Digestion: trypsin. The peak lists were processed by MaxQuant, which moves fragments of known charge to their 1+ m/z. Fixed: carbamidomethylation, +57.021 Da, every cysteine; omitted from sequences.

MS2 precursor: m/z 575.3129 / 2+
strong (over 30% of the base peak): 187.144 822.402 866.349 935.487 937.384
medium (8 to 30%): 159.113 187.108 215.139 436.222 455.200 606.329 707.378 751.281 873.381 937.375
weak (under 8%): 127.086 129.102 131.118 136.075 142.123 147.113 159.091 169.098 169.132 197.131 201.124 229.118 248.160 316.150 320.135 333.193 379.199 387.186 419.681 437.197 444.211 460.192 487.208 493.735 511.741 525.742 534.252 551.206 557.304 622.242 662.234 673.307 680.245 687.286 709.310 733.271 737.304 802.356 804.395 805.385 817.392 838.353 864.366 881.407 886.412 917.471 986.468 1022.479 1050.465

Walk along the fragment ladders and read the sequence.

The precursor is at m/z 575.3129, its charge is 2+, and its neutral mass is 1148.611 Da.

y ladder as read from the C-terminus, with water plus a proton (19.018) as the base:
y1 147.113: +128.095 = K
y2 248.160: +101.047 = T
y3 379.199: +131.039 = M
y4 436.222: +57.023 = G
y6 606.329: +170.107 = a mass that would fit A + V, or G + L/I
y7 707.378: +101.049 = T
y8 822.402: +115.024 = D
y9 935.487: +113.085 = L/I
Remaining mass between the last y ion and MH+: 214.13 = a mass that would fit L/I + T

From these steps alone: <gap 214.13>LDT<gap 170.107>GMTK. Any L could be I.

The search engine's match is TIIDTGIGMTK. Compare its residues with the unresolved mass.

214.13 Da is TI, whose residues add up to 214.132.
170.107 Da is GI, whose residues add up to 170.106.
The whole peptide comes to 1148.611 Da, against 1148.611 measured.

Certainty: 99%
Interpreted peaks:
147.113  y(1) +K
248.160  y(2) +T
379.199  y(3) +M
436.222  y(4) +G
606.329  y(6) +GI
707.378  y(7) +T
822.402  y(8) +D
935.487  y(9) +I
215.139  b(2) +TI
129.102  y(1)-H2O
804.395  y(8)-H2O
805.385  y(8)-NH3
917.471  y(9)-H2O
197.131  b(2)-H2O
187.144  a(2)
201.124  internal ID-CO
229.118  internal ID
387.186  internal IDTG